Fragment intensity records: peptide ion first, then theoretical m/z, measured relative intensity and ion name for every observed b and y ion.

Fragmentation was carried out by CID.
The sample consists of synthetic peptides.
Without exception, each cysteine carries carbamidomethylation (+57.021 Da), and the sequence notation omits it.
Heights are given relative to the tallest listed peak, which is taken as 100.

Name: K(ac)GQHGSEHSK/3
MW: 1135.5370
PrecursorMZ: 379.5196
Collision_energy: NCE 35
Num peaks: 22
147.113 16 y1
186.106 4 y3(2+)
228.134 9 b2
234.145 29 y2
247.130 60 b4(2+)
275.640 20 b5(2+)
294.143 4 y5(2+)
319.156 24 b6(2+)
322.654 36 y6(2+)
356.193 13 b3
371.204 58 y3
391.183 22 y7(2+)
452.207 84 b8(2+)
483.723 100 y9(2+)
493.252 16 b4
495.723 44 b9(2+)
500.246 11 y4
550.273 2 b5
587.278 18 y5
644.300 40 y6
766.348 9 b7
781.359 2 y7

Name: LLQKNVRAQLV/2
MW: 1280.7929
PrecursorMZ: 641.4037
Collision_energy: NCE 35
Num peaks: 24
227.175 13 b2
231.170 4 y2
343.221 2 y6(2+)
355.234 17 b3
359.229 2 y3
426.774 2 b7(2+)
430.266 2 y4
462.293 13 b8(2+)
464.290 6 y8(2+)
483.329 9 b4
526.322 42 b9(2+)
528.320 48 y9(2+)
582.864 53 b10(2+)
584.862 36 y10(2+)
586.367 34 y5
597.372 17 b5
685.436 26 y6
696.440 11 b6
799.478 100 y7
852.541 12 b7
923.578 9 b8
927.573 48 y8
1051.637 8 b9
1055.632 22 y9

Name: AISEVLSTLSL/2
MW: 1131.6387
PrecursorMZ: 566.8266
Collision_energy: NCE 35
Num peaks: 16
185.128 2 b2
219.134 10 y2
272.160 2 b3
332.218 5 y3
401.203 4 b4
433.266 18 y4
500.271 52 b5
520.298 100 y5
613.356 91 b6
633.382 41 y6
700.388 18 b7
732.450 8 y7
801.435 3 b8
914.519 9 b9
948.525 3 y9
1001.551 9 b10

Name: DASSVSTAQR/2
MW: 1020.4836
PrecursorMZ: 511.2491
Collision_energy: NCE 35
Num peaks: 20
175.119 10 y1
187.071 6 b2
274.103 6 b3
303.178 13 y2
331.185 2 y6(2+)
361.135 10 b4
374.215 16 y3
374.701 5 y7(2+)
418.217 27 y8(2+)
453.736 6 y9(2+)
460.204 39 b5
475.262 39 y4
547.236 8 b6
562.294 100 y5
648.284 5 b7
661.363 26 y6
719.321 5 b8
748.395 18 y7
835.427 15 y8
847.379 8 b9

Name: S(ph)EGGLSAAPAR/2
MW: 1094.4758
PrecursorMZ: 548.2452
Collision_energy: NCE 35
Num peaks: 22
175.119 8 y1
243.145 5 y5(2+)
246.156 3 y2
286.661 3 y6(2+)
297.048 2 b2
343.209 84 y3
354.070 4 b3
371.714 6 y8(2+)
400.225 5 y9(2+)
411.091 33 b4
414.246 66 y4
464.746 6 y10(2+)
485.283 55 y5
524.175 33 b5
572.315 100 y6
611.207 8 b6
682.244 13 b7
685.399 34 y7
742.421 12 y8
753.281 12 b8
799.442 15 y9
921.371 4 b10

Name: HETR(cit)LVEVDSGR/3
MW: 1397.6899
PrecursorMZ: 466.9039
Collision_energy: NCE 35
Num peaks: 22
175.119 1 y1
232.140 4 y2
263.124 4 b4(2+)
267.109 10 b2
319.172 28 y3
331.659 11 y6(2+)
368.156 2 b3
369.201 82 b6(2+)
381.193 19 y7(2+)
434.199 100 y4
437.735 9 y8(2+)
483.256 24 b8(2+)
525.242 12 b4
533.268 44 y5
540.770 5 b9(2+)
566.801 1 y10(2+)
584.286 6 b10(2+)
638.326 36 b5
662.310 64 y6
737.394 16 b6
761.379 8 y7
866.437 11 b7

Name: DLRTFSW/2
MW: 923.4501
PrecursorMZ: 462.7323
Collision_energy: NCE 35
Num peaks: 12
205.097 63 y1
229.118 20 b2
292.129 29 y2
348.677 100 y5(2+)
360.687 14 b6(2+)
385.219 3 b3
405.219 66 y6(2+)
439.198 37 y3
486.267 29 b4
696.346 49 y5
720.367 29 b6
809.430 6 y6

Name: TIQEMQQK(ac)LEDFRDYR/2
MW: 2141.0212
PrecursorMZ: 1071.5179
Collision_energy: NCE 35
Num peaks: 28
338.182 35 y2
453.209 1 y3
472.240 2 b4
603.281 1 b5
609.310 3 y4
706.352 1 y10(2+)
756.379 54 y5
767.366 1 b12(2+)
770.381 2 y11(2+)
835.901 11 y12(2+)
845.417 1 b13(2+)
859.398 4 b7
871.406 18 y6
900.423 3 y13(2+)
902.930 2 b14(2+)
964.452 4 y14(2+)
984.462 1 b15(2+)
1000.448 2 y7
1029.503 11 b8
1113.532 2 y8
1142.587 6 b9
1271.630 3 b10
1283.638 1 y9
1386.657 9 b11
1411.696 2 y10
1689.827 4 b13
1804.853 100 b14
1967.917 4 b15

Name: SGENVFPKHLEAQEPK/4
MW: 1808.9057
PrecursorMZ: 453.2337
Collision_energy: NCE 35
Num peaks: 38
145.061 4 b2
187.108 1 y3(2+)
244.166 16 y2
274.103 2 b3
370.529 1 b10(3+)
373.208 2 y3
388.146 3 b4
392.884 4 y10(3+)
407.719 7 y7(2+)
413.544 9 b11(3+)
430.219 1 b8(2+)
437.223 9 b12(3+)
441.907 11 y11(3+)
474.930 3 y12(3+)
476.248 3 y8(2+)
479.909 3 b13(3+)
487.215 13 b5
498.749 3 b9(2+)
501.267 2 y4
512.944 13 y13(3+)
522.923 4 b14(3+)
540.296 3 y9(2+)
555.291 2 b10(2+)
555.958 100 y14(3+)
572.304 11 y5
574.965 35 y15(3+)
588.822 60 y10(2+)
634.283 1 b6
655.330 1 b12(2+)
662.356 20 y11(2+)
701.346 4 y6
711.891 8 y12(2+)
719.360 9 b13(2+)
731.336 3 b7
768.912 4 y13(2+)
783.881 1 b14(2+)
814.430 1 y7
951.489 3 y8

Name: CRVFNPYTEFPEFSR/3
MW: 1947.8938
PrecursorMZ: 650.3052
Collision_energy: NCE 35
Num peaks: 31
262.151 2 y2
317.139 1 b2
318.161 19 y5(2+)
339.163 3 b5(2+)
387.689 8 b6(2+)
391.695 11 y6(2+)
409.219 3 y3
456.217 5 y7(2+)
469.221 23 b7(2+)
506.740 9 y8(2+)
519.745 29 b8(2+)
538.262 4 y4
563.276 3 b4
584.266 40 b9(2+)
588.272 2 y9(2+)
635.315 100 y5
636.798 37 y10(2+)
657.800 18 b10(2+)
677.319 19 b5
693.820 1 y11(2+)
706.327 3 b11(2+)
770.848 3 b12(2+)
782.383 25 y6
844.382 6 b13(2+)
887.898 1 b14(2+)
911.426 16 y7
937.435 8 b7
1012.473 30 y8
1038.483 2 b8
1167.525 7 b9
1314.594 4 b10

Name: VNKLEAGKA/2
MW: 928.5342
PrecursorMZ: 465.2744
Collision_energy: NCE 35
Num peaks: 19
214.119 25 b2
218.150 7 y2
275.171 15 y3
328.192 2 b6(2+)
342.214 17 b3
346.208 53 y4
356.703 2 b7(2+)
358.719 35 y7(2+)
415.740 89 y8(2+)
420.751 58 b8(2+)
455.298 31 b4
475.251 36 y5
584.340 41 b5
588.335 100 y6
655.377 22 b6
712.399 22 b7
716.430 68 y7
830.473 11 y8
840.494 2 b8